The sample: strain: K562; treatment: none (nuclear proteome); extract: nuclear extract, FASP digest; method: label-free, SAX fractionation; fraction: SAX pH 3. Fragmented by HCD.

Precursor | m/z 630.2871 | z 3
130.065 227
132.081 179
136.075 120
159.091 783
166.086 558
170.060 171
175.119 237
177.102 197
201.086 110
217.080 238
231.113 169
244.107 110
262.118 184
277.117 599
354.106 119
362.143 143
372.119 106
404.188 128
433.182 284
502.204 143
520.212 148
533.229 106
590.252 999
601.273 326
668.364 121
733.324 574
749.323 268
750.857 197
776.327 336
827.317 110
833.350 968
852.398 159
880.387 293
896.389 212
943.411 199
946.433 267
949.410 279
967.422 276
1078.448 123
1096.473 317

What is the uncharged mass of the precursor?
The value is 1887.839 Da, the product of (m/z − 1.00728) and 3.

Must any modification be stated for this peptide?
No, nothing to report.

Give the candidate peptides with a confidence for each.
WSDPDKDVLGWGENDR
Confidence: 99%

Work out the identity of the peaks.
590.252 (y5), 833.350 (y7), 159.091 (Imm-W), 776.327 (y6), 1096.473 (b10-NH3), 946.433 (y8), 175.119 (y1), 943.411 (b8), 750.857 (y13++), 404.188 (y3), 827.317 (b7-NH3), 244.107 (GW internal), 533.229 (y4)

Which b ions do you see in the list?
b8.

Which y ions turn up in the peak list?
y1, y3, y4, y5, y6, y7, y8 and y13.

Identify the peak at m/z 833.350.
m/z 833.350 represents y7, namely the last 7 residues (GWGENDR), charge 1+.

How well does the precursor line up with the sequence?
Error +0.4 ppm vs. calculated m/z 630.2869.